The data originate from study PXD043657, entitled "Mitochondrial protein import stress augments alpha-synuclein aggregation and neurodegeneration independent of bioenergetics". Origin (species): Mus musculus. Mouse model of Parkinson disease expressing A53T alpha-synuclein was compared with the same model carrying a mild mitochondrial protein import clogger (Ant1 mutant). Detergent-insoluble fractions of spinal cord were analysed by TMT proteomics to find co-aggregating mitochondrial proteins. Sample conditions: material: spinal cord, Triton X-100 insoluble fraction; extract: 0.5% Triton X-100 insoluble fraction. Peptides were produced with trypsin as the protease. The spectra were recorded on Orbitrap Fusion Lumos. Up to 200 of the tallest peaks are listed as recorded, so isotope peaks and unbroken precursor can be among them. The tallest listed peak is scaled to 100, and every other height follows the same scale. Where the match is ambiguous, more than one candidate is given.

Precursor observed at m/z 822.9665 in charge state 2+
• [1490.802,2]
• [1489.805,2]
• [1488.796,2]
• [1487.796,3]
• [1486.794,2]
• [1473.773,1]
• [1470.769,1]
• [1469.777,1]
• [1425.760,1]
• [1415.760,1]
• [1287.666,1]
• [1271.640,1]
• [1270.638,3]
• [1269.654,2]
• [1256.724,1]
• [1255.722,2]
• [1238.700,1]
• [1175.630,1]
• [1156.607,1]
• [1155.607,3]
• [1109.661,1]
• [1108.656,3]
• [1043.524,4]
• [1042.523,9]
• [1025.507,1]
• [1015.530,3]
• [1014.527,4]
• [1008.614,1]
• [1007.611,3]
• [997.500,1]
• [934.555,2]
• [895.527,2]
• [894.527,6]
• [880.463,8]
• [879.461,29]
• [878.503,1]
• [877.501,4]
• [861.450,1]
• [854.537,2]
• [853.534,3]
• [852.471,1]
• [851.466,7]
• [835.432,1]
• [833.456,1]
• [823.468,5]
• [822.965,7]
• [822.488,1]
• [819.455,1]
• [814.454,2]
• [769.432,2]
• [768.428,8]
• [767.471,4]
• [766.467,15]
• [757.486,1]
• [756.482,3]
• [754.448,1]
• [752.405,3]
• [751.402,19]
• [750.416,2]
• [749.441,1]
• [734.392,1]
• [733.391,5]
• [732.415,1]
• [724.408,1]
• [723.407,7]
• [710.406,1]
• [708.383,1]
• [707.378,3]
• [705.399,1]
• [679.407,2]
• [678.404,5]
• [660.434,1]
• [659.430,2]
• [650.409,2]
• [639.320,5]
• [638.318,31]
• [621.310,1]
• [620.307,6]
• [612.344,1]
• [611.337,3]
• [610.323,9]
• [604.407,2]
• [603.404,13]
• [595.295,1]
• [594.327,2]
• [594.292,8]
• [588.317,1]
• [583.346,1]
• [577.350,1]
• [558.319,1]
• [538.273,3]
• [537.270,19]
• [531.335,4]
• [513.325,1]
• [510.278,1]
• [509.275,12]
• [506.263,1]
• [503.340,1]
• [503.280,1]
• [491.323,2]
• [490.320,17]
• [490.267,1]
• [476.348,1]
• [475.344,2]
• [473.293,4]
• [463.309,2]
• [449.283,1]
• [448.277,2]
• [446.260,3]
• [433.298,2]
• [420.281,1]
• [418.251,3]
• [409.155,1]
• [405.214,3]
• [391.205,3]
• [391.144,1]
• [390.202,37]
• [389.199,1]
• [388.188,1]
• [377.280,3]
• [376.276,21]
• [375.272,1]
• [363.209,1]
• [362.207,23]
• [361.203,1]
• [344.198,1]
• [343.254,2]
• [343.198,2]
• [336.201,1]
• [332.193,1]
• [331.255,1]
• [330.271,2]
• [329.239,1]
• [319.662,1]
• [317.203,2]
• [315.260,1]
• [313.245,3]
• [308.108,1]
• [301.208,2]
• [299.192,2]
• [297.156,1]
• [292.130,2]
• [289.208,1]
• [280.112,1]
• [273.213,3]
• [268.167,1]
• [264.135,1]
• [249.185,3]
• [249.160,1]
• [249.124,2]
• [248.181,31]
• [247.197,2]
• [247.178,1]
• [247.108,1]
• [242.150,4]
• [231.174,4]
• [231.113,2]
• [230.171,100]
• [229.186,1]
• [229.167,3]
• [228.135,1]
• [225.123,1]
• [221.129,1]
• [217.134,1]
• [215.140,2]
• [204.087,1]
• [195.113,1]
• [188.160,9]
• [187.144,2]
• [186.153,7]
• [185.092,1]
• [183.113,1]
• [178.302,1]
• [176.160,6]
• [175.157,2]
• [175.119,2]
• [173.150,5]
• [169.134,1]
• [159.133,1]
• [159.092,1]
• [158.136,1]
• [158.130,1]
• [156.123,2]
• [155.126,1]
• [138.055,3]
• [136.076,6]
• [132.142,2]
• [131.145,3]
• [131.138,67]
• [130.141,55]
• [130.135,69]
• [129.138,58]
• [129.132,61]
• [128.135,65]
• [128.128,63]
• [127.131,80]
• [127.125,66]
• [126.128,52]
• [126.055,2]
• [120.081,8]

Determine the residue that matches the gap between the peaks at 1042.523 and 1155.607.
Gap of 113.084 observed, consistent with residue mass 113.084 for leucine or isoleucine (L/I).

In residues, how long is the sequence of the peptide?
Length: 9 residues.

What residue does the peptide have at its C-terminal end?
K (lysine).

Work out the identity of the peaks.
376.276 y1 | 490.320 y2 | 603.404 y3 | 766.467 y4 | 894.527 y5 | 1007.611 y6 | 1108.656 y7 | 1255.722 y8 | 390.202 b1 | 537.270 b2 | 638.318 b3 | 751.402 b4 | 879.461 b5 | 1042.523 b6 | 1155.607 b7 | 1269.654 b8 | 473.293 y2-NH3 | 749.441 y4-NH3 | 877.501 y5-NH3 | 1238.700 y8-NH3 | 620.307 b3-H2O | 733.391 b4-H2O | 861.450 b5-H2O | 1025.507 b6-NH3 | 362.207 a1 | 509.275 a2 | 610.323 a3 | 723.407 a4 | 851.466 a5 | 1014.527 a6 | 814.454 p-NH3++ | 822.965 p++ | 187.144 internal-TL-CO | 215.140 internal-TL | 221.129 internal-FT-CO | 228.135 internal-LN | 231.113 internal-FT-H2O | 242.150 internal-LQ | 249.124 internal-FT | 264.135 internal-QY-CO | 292.130 internal-QY | 343.198 internal-TLQ | 405.214 internal-LQY | 490.267 internal-FTLQ | 506.263 internal-TLQY | 120.081 F immonium | 136.076 Y immonium | 230.171 tag ion | 126.128 reporter | 127.125 reporter | 127.131 reporter | 128.128 reporter | 128.135 reporter | 129.132 reporter | 129.138 reporter | 130.135 reporter | 130.141 reporter | 131.138 reporter | 131.145 reporter | 132.142 reporter isotope | 231.174 tag ion isotope | 363.209 a1 isotope | 377.280 y1 isotope | 391.205 b1 isotope | 491.323 y2 isotope | 510.278 a2 isotope | 538.273 b2 isotope | 604.407 y3 isotope | 621.310 b3-H2O isotope | 639.320 b3 isotope | 724.408 a4 isotope | 734.392 b4-H2O isotope | 752.405 b4 isotope | 767.471 y4 isotope | 823.468 p++ isotope | 852.471 a5 isotope | 878.503 y5-NH3 isotope | 880.463 b5 isotope | 895.527 y5 isotope | 1008.614 y6 isotope | 1015.530 a6 isotope | 1043.524 b6 isotope | 1109.661 y7 isotope | 1156.607 b7 isotope | 1256.724 y8 isotope

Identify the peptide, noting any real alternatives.
(+229.16)-C(+57.02)FTLQYLNK(+229.16)
Confidence: firm

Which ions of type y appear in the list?
y1, y2, y3, y4, y5, y6, y7 and y8.